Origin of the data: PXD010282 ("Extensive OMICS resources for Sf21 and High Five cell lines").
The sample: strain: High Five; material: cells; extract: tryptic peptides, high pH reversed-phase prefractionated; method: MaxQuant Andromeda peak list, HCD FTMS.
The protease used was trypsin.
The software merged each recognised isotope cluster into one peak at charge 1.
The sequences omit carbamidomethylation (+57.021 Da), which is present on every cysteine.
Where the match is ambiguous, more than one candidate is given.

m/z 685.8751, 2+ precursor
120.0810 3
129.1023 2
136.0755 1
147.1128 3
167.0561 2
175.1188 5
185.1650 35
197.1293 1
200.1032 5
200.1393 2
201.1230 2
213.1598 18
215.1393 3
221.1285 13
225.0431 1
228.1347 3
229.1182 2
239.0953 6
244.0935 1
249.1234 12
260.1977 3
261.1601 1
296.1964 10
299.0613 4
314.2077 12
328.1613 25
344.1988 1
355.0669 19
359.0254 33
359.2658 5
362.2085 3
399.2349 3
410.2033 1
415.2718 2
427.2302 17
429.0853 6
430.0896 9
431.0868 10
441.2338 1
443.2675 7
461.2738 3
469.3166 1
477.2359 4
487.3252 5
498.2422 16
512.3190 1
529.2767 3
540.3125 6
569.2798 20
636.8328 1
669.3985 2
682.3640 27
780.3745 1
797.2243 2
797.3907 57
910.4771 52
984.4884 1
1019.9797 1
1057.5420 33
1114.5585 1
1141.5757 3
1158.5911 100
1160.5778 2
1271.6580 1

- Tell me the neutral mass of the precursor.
  The neutral mass is 1369.736 Da, from (m/z − 1.00728) × 2.

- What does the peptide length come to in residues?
  Residues: 12.

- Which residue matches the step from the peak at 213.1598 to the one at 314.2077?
  The step is 101.0479; threonine (T) has residue mass 101.0477 and matches it.

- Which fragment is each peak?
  {"175.1188": "y_1 +R", "498.2422": "y_4 +GHE", "569.2798": "y_5 +A", "682.3640": "y_6 +L", "797.3907": "y_7 +D", "910.4771": "y_8 +I", "1057.5420": "y_9 +F", "529.2767": "y_9(2+)", "1158.5911": "y_10 +T", "213.1598": "b_2 +VI", "314.2077": "b_3 +T", "461.2738": "b_4 +F", "296.1964": "b_3-H2O", "443.2675": "b_4-H2O", "185.1650": "a_2", "197.1293": "internal-IT-H2O", "201.1230": "internal-ID-CO", "215.1393": "internal-IT", "221.1285": "internal-TF-CO", "229.1182": "internal-ID", "249.1234": "internal-TF", "261.1601": "internal-FI", "344.1988": "internal-ITF-H2O", "362.2085": "internal-ITF", "477.2359": "internal-TFID", "120.0810": "imm(F)"}

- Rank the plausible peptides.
  VITFIDLAGHER
Certainty: secure, 99%